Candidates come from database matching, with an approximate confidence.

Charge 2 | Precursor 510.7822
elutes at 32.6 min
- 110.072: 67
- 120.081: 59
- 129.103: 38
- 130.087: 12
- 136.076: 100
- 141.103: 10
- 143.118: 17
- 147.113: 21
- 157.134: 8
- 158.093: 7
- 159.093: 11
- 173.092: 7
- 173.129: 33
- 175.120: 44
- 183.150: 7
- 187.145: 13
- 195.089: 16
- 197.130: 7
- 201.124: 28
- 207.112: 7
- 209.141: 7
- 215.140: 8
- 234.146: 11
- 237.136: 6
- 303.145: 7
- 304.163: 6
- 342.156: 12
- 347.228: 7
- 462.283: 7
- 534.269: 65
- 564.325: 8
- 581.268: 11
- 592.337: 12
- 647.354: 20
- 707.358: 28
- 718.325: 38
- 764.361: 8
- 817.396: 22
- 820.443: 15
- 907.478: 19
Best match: LSIDSSALSK
ID confidence: 0.99
Other candidates: n/a
Modifications: none; Chemical formula: C43H77N11O17; Theoretical neutral mass: 1019.5499 Da; Mass error: -0.0 ppm; Share of listed intensity explained: 27%; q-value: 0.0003; Stretches of unproven order: S5-A7
Interpreted peaks:
- 110.072: 67 = unassigned
- 120.081: 59 = unassigned
- 129.103: 38 = y1-H2O
- 130.087: 12 = y1-NH3
- 136.076: 100 = unassigned
- 141.103: 10 = unassigned
- 143.118: 17 = unassigned
- 147.113: 21 = y1
- 157.134: 8 = unassigned
- 158.093: 7 = unassigned
- 159.093: 11 = unassigned
- 173.092: 7 = unassigned
- 173.129: 33 = a2
- 175.120: 44 = unassigned
- 183.150: 7 = unassigned
- 187.145: 13 = unassigned
- 195.089: 16 = unassigned
- 197.130: 7 = unassigned
- 201.124: 28 = b2
- 207.112: 7 = unassigned
- 209.141: 7 = unassigned
- 215.140: 8 = unassigned
- 234.146: 11 = y2
- 237.136: 6 = unassigned
- 303.145: 7 = unassigned
- 304.163: 6 = unassigned
- 342.156: 12 = unassigned
- 347.228: 7 = y3
- 462.283: 7 = unassigned
- 534.269: 65 = unassigned
- 564.325: 8 = unassigned
- 581.268: 11 = unassigned
- 592.337: 12 = y6
- 647.354: 20 = unassigned
- 707.358: 28 = y7
- 718.325: 38 = unassigned
- 764.361: 8 = unassigned
- 817.396: 22 = unassigned
- 820.443: 15 = y8
- 907.478: 19 = y9
Another precursor seems to contribute: YRVDIAYFGHVHNYER [z=4] - y1 175.120; y2 304.163; b4 534.269; y4 581.268; b5 647.354; y5 718.325; y6 817.396

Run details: Cleavage enzyme: trypsin. Fragment ions were generated by HCD.